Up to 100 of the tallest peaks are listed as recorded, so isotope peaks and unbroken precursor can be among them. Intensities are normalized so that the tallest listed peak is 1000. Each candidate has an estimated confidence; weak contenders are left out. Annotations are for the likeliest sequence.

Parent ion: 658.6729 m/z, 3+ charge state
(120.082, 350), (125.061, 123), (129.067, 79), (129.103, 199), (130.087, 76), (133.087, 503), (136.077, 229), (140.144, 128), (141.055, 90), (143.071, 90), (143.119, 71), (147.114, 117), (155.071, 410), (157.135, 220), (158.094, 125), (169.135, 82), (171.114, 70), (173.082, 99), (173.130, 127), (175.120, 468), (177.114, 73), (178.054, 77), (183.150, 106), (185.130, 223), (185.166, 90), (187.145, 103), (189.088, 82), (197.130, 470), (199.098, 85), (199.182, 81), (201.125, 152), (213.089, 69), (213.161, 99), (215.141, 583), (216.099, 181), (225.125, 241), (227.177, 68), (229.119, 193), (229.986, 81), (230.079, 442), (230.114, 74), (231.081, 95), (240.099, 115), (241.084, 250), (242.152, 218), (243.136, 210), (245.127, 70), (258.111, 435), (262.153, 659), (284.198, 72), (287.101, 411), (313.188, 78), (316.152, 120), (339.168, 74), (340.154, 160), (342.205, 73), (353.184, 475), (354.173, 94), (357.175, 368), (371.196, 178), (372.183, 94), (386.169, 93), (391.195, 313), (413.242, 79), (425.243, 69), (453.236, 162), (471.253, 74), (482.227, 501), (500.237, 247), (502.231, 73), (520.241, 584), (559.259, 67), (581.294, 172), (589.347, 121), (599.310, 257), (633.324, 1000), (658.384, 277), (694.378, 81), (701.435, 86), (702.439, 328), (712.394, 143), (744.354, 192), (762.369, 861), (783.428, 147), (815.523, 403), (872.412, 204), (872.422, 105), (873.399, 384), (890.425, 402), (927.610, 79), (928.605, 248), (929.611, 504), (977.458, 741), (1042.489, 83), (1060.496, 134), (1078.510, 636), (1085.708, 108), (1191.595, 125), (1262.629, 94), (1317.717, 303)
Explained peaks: 175.120 (y1 +R); 262.153 (y2 +S); 391.195 (y3 +E); 520.241 (y4 +E); 633.324 (y5 +L); 762.369 (y6 +E); 890.425 (y7 +Q); 977.458 (y8 +S); 1078.510 (y9 +T); 1191.595 (y10 +L); 1262.629 (y11 +A); 243.136 (b2 +EL); 371.196 (b3 +Q); 500.237 (b4 +E); 599.310 (b5 +V); 712.394 (b6 +I); 783.428 (b7 +A); 158.094 (y1-NH3); 245.127 (y2-NH3); 502.231 (y4-H2O); 744.354 (y6-H2O); 872.412 (y7-H2O); 873.399 (y7-NH3); 1060.496 (y9-H2O); 225.125 (b2-H2O); 353.184 (b3-H2O); 354.173 (b3-NH3); 482.227 (b4-H2O); 581.294 (b5-H2O); 694.378 (b6-H2O); 215.141 (a2); 157.135 (internal IA-CO); 185.130 (internal IA); 185.166 (internal VI-CO); 189.088 (internal TS); 201.125 (internal EV-CO); 213.161 (internal VI); 216.099 (internal SQ); 229.119 (internal EV); 230.114 (internal QE-CO); 240.099 (internal QE-H2O); 242.152 (internal LQ); 258.111 (internal QE); 284.198 (internal VIA); 342.205 (internal EVI); 413.242 (internal EVIA)
Candidates:
- ELQEVIALTSQELEESR: very strong
Precursor mass error: +0.8 ppm
Share of listed intensity explained: 58%
Bond coverage: 15 of 16
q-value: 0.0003
Protein: Golgin subfamily A member 3 (GOLGA3, Q08378)

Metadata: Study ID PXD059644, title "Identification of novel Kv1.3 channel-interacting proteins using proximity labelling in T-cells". Source species: Homo sapiens. Proximity-labelling proteomics to find proteins interacting with the Kv1.3 potassium channel in Jurkat T cells. TurboID was fused to the N or C terminus of Kv1.3, or to a C-terminal fusion lacking the PDZ-binding motif, and stably expressed. Biotinylated proteins (streptavidin pull-down) and whole-cell proteomes were compared with untransduced control cells (n=3 per group). Sample conditions: strain: Jurkat clone E6-1; material: cells; medium: RPMI-1640 with 10% FBS. Protease used: trypsin. MS instrument: Q Exactive. These are deconvoluted peaks, so an ion of higher charge, the precursor included, can appear at its 1+ m/z.